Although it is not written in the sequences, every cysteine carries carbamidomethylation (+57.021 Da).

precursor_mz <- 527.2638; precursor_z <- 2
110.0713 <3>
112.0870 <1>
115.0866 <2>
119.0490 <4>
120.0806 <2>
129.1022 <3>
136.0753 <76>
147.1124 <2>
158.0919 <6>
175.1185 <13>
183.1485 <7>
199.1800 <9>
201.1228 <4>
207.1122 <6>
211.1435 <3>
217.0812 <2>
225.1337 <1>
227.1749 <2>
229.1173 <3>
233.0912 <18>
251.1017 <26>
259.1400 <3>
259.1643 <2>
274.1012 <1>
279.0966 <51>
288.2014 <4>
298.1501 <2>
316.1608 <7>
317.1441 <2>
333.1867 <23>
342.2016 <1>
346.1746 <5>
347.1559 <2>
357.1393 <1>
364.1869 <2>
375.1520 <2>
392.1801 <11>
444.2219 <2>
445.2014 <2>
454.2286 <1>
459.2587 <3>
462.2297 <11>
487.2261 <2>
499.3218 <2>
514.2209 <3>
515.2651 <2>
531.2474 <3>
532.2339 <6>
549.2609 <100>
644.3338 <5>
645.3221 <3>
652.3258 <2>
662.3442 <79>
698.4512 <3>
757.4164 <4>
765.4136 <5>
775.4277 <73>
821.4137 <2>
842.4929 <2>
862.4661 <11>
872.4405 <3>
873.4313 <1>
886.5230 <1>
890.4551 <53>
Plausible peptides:
1. YDLLSEGTR (confidence 0.99)
Chemical formula: C45H72N12O17
Theoretical neutral mass: 1052.5138 Da
Precursor mass error: -0.8 ppm
Bonds covered: 7 of 8
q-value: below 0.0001
Protein: Obscurin (Obscn, A2AAJ9)
Location: 3304-3312
Protein's organism: Mus musculus
Residues the ladder does not order: G7-T8
Peak labels: y(5) 549.2609, y(6) 662.3442, immonium Y 136.0753, y(7) 775.4277, y(8) 890.4551, b(2) 279.0966, a(2) 251.1017, y(3) 333.1867, y(1) 175.1185, b(3) 392.1801, y(4) 462.2297, int(LL-CO) 199.1800, y(3)-NH3 316.1608, y(5)-NH3 532.2339, y(1)-NH3 158.0919, y(6)-H2O 644.3338, y(7)-H2O 757.4164, int(LS) 201.1228, y(6)-NH3 645.3221, y(8)-H2O 872.4405, y(5)-H2O 531.2474, int(DL) 229.1173, y(2)-NH3 259.1400, a(3) 364.1869, int(LL) 227.1749, y(4)-NH3 445.2014, int(SE) 217.0812, y(4)-H2O 444.2219, int(SEGT) 375.1520, immonium R-NH3 112.0870, int(DLL) 342.2016, int(SEG) 274.1012, y(8)-NH3 873.4313

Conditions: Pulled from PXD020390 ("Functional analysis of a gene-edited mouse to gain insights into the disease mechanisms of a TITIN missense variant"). Taxon: Mus musculus. Sample conditions: material: heart. Digestion of the proteins employed trypsin. Acquired on Q Exactive.